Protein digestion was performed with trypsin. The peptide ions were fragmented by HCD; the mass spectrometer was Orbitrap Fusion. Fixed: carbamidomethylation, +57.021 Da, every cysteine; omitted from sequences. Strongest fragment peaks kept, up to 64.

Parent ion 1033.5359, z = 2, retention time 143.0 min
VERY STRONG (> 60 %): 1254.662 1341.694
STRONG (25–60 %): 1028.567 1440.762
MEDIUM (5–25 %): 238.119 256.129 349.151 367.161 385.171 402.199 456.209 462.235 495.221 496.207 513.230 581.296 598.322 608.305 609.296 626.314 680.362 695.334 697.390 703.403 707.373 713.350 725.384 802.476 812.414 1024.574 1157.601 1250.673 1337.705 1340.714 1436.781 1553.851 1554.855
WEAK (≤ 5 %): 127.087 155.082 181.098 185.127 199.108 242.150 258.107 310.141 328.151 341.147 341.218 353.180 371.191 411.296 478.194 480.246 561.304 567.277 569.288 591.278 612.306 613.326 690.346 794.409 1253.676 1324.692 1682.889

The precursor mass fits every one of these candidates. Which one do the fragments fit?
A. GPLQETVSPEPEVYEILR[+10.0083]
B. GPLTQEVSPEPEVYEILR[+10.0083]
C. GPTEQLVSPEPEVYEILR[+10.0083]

Candidate C: GPTEQLVSPEPEVYEILR[+10.0083]. b and y ions with a match: 13 for A, 13 for B and 17 for C.

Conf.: confident, 99%
Marked peaks: 127.087: a_2 | 155.082: b_2 | 181.098: PT-H2O internal | 185.127: y_1 | 199.108: PT internal | 238.119: b_3-H2O | 242.150: QL internal | 256.129: b_3 | 258.107: EQ internal | 310.141: PTE-H2O internal | 328.151: PTE internal | 341.218: QLV internal | 353.180: EQL-H2O internal | 367.161: b_4-H2O | 371.191: EQL internal | 385.171: b_4 | 411.296: y_3 | 456.209: PTEQ internal | 495.221: b_5-H2O | 496.207: b_5-NH3 | 513.230: b_5 | 598.322: a_6 | 608.305: b_6-H2O | 626.314: b_6 | 697.390: a_7 | 703.403: y_5 | 707.373: b_7-H2O | 725.384: b_7 | 794.409: b_8-H2O | 802.476: y_6 | 812.414: b_8 | 1028.567: y_8 | 1157.601: y_9 | 1254.662: y_10 | 1341.694: y_11 | 1440.762: y_12 | 1553.851: y_13 | 1554.855: y_13 M+1